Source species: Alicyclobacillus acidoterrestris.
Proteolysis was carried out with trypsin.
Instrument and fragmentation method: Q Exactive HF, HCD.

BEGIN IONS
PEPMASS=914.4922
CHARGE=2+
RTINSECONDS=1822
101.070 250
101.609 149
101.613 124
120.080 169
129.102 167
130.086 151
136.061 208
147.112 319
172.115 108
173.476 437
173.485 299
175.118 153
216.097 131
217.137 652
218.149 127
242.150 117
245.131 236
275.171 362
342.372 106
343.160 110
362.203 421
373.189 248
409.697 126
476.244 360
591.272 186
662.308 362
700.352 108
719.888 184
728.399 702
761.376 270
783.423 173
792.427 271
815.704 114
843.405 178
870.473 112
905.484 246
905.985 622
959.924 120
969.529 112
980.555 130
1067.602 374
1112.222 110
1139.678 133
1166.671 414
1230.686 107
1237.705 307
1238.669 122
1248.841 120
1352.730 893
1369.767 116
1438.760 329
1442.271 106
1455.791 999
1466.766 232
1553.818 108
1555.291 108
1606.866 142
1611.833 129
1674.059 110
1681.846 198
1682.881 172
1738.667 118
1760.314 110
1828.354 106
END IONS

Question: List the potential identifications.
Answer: MIQPQTRLVVADNSGAK
Match confidence: near certain, 99%
Could also be: none in contention

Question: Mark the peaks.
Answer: 147.112: y1, 218.149: y2, 275.171: y3, 362.203: y4, 476.244: y5, 591.272: y6, 662.308: y7, 761.376: y8, 1230.686: y12, 1455.791: y14, 728.399: y14(2+), 792.427: y15(2+), 245.131: b2, 373.189: b3, 1067.602: b9, 1166.671: b10, 1237.705: b11, 1352.730: b12, 1466.766: b13, 1553.818: b14, 129.102: y1-H2O, 130.086: y1-NH3, 1438.760: y14-NH3, 719.888: y14-NH3(2+), 783.423: y15-H2O(2+), 217.137: a2, 905.484: precursor-H2O(2+), 216.097: int SGA, 242.150: int IQ, 101.070: Imm-Q

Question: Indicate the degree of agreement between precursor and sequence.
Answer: Computed m/z 914.4909, giving +1.4 ppm error.

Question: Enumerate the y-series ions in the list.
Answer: y1, y2, y3, y4, y5, y6, y7, y8, y12, y14 and y15.

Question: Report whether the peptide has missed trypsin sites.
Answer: missed=1; after R7.